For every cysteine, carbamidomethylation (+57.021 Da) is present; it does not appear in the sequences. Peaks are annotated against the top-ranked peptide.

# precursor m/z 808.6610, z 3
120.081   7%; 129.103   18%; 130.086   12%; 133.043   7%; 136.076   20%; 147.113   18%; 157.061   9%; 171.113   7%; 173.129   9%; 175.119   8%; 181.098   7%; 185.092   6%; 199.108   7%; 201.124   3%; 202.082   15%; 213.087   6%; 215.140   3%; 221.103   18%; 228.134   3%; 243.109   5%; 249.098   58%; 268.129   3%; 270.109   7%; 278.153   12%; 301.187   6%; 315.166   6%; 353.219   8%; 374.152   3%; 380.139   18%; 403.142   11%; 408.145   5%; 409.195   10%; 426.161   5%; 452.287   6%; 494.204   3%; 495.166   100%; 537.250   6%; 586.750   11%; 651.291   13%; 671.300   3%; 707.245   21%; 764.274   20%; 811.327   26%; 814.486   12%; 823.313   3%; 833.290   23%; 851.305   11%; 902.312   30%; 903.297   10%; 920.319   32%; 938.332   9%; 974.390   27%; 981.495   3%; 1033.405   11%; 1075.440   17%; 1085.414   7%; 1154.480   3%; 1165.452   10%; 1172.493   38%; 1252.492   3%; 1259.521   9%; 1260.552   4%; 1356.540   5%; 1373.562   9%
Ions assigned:
495.166	b4
249.098	b2
1172.493	y9
920.319	b9-H2O
974.390	y7
811.327	y6
833.290	b8-H2O
707.245	b6
136.076	imm(Y)
764.274	b7
129.103	y1-H2O
221.103	a2
147.113	y1
380.139	b3
1075.440	y8
202.082	int NS
651.291	y5
278.153	y2
130.086	y1-NH3
403.142	int CNQ
586.750	y9²⁺
851.305	b8
1033.405	b10-H2O
409.195	y3
1165.452	b11
1373.562	y11
1259.521	y10
938.332	b9
173.129	int SI-CO
171.113	int PT-CO
181.098	int PT-H2O
199.108	int PT
270.109	int PDG
133.043	imm(C(cam))
185.092	int SP
213.087	int DP
537.250	y4
315.166	int SIN
1356.540	y11-NH3
243.109	int NQ
201.124	int SI
228.134	int IN
1154.480	y9-H2O
374.152	int NQM
1252.492	b12
Leading candidate: [-17.0265]-QHMDPDGSSINSPTYCNQMMK
How sure: 99%
Modifications: cyclisation to pyroglutamate on the N-terminus | Chemical formula: C98H150N28O36S4 | Theoretical neutral mass: 2422.9650 Da | Explained intensity: 84% | Bonds covered: 18 of 20 | Order not shown by the fragments: Q1-H2, P5-D6

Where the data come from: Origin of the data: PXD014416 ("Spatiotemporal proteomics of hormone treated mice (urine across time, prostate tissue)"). In terms of species, the sample is from Mus musculus. Recorded for this sample: material: prostate; treatment: untreated; time: 8 weeks. The proteins had been digested by trypsin. Data were collected with HCD fragmentation on Q Exactive.